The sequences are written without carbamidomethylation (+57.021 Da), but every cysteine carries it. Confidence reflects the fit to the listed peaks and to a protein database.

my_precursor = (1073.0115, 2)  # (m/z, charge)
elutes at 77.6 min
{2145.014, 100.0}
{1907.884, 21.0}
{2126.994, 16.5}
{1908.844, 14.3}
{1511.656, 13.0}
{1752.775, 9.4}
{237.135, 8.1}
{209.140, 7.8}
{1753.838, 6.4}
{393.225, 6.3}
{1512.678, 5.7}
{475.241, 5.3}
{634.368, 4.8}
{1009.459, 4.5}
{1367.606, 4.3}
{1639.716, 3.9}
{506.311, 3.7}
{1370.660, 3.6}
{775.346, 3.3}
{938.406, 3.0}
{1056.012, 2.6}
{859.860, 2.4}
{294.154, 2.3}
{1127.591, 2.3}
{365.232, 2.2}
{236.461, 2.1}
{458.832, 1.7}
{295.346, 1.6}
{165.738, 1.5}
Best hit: HVGVLQGSTQEAYANDNWR [99%]
PTMs: none
Calculated monoisotopic mass: 2144.0035 Da
Bond coverage: 10 of 18
What each peak is:
- 2145.014: precursor
- 1511.656: y13
- 1752.775: y15
- 237.135: b2
- 209.140: a2
- 393.225: b4
- 475.241: y3
- 634.368: b6
- 1009.459: y8
- 1367.606: y11
- 1639.716: y14
- 506.311: b5
- 1370.660: b13
- 775.346: y6
- 938.406: y7
- 294.154: b3
- 365.232: a4

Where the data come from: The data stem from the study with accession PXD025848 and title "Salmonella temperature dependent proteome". The origin of the sample is Salmonella enterica subsp. enterica serovar Typhimurium str. 14028S. Proteolysis was carried out with trypsin. The peptides were measured on Q Exactive.